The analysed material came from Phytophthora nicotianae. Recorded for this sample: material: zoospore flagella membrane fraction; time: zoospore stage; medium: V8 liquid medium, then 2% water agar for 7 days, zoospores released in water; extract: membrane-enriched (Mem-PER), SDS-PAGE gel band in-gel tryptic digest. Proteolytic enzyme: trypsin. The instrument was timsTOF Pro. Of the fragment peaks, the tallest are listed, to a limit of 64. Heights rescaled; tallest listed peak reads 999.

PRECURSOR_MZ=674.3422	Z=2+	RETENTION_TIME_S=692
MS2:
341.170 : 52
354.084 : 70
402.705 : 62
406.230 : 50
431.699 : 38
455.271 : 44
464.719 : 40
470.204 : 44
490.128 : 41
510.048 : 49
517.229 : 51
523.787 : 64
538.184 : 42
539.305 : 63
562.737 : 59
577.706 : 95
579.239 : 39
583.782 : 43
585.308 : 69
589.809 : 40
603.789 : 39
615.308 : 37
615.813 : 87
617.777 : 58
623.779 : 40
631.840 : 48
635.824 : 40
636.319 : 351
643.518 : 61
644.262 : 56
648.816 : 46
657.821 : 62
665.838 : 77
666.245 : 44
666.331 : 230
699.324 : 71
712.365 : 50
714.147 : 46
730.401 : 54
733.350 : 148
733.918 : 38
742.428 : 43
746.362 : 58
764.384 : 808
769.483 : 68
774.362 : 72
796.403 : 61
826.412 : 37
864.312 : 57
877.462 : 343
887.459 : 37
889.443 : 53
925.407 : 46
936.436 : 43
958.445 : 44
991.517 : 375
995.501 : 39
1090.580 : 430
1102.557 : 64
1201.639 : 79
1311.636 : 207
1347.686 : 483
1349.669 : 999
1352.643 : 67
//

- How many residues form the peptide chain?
  It has 12 residues.

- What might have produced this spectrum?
  EQVNIQTEASTK - 0.99

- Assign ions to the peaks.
  - y4, 406.230
- y6, 636.319
- precursor-NH3++, 665.838
- b6, 712.365
- y7-H2O, 746.362
- y7, 764.384
- y8, 877.462
- y9, 991.517
- y10, 1090.580
- precursor, 1347.686

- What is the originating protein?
  Tyrosine-protein kinase ephrin type A/B receptor-like domain-containing protein (L915_13536, W2GF76), residues 527 to 538 (shared; other genes: 6).

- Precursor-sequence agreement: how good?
  The computed m/z is 674.3412; the error is therefore +1.5 ppm.

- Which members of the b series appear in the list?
  b6.